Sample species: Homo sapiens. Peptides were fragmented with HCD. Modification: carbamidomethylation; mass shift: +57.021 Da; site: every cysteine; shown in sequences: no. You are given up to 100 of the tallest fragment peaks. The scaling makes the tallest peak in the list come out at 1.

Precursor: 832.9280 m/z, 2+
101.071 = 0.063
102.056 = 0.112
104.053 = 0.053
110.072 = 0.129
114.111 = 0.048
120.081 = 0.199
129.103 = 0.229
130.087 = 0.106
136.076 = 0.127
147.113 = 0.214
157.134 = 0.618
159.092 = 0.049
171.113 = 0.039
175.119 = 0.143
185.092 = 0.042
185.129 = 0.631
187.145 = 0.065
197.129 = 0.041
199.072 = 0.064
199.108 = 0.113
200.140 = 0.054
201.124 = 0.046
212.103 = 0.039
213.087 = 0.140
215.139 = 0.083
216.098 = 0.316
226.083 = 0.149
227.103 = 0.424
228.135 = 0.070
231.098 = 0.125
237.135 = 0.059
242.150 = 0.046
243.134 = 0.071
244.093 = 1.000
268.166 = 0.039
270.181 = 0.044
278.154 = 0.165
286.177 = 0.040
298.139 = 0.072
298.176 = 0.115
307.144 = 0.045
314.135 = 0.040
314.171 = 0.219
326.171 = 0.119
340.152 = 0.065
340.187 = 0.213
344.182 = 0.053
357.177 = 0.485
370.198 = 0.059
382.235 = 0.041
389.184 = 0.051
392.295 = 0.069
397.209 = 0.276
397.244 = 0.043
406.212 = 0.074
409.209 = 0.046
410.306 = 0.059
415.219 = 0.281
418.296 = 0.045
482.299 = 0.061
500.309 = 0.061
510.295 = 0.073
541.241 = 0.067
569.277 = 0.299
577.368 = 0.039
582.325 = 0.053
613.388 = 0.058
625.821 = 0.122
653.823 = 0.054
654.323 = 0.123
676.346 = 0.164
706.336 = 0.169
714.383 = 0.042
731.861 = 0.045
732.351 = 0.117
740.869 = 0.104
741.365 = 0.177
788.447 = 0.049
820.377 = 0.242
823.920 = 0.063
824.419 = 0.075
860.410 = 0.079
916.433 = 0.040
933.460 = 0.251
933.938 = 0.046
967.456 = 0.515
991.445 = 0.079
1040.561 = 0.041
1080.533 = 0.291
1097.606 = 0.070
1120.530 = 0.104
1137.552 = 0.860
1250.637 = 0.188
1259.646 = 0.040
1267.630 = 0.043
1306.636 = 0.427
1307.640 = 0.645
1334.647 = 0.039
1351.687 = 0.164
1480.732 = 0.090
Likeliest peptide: ALETLGFLNHYQMK (99%)
Mods: none
Monoisotopic mass: 1663.8392 Da
Share of listed intensity explained: 54%
Cleavages seen: 12 of 13
Protein: Heterogeneous nuclear ribonucleoprotein L (HNRNPL, P14866)
Residues: 555-568
Neutral mass: 1663.841 Da
Stretches of unproven order: A1-L2
Annotation: {"immonium Q": 101.071, "immonium E": 102.056, "immonium M": 104.053, "immonium H": 110.072, "immonium F": 120.081, "y1-H2O": 129.103, "y1-NH3": 130.087, "immonium Y": 136.076, "y1": 147.113, "a2": 157.134, "internal-LG": 171.113, "b2": 185.129, "internal-TL-CO": 187.145, "internal-TL-H2O": 197.129, "internal-LN-CO": 200.140, "internal-ET-H2O": 213.087, "internal-TL": 215.139, "internal-LN": 228.135, "internal-ET": 231.098, "internal-LE": 243.134, "y2": 278.154, "a3": 286.177, "b3": 314.171, "internal-LET-H2O": 326.171, "internal-LET": 344.182, "y3-NH3": 389.184, "b4-H2O": 397.209, "y3": 406.212, "b4": 415.219, "b5-H2O": 510.295, "y4": 569.277, "y10^2": 625.821, "y11^2": 676.346, "y5": 706.336, "b7-H2O": 714.383, "y12-H2O^2": 731.861, "y12-NH3^2": 732.351, "y12^2": 740.869, "y6": 820.377, "p-H2O^2": 823.920, "p-NH3^2": 824.419, "y7-NH3": 916.433, "y7": 933.460, "y8": 1080.533, "y9-NH3": 1120.530, "y9": 1137.552, "y10": 1250.637, "b11": 1259.646, "y11-NH3": 1334.647, "y11": 1351.687, "y12": 1480.732}
Probable second peptide in the scan: NEIPEIPESISFCK/2 at m/z 831.91, with b2 244.093, y2 307.144, b3 357.177, y4 541.241, y6 741.365, y8 967.456, y11 1306.636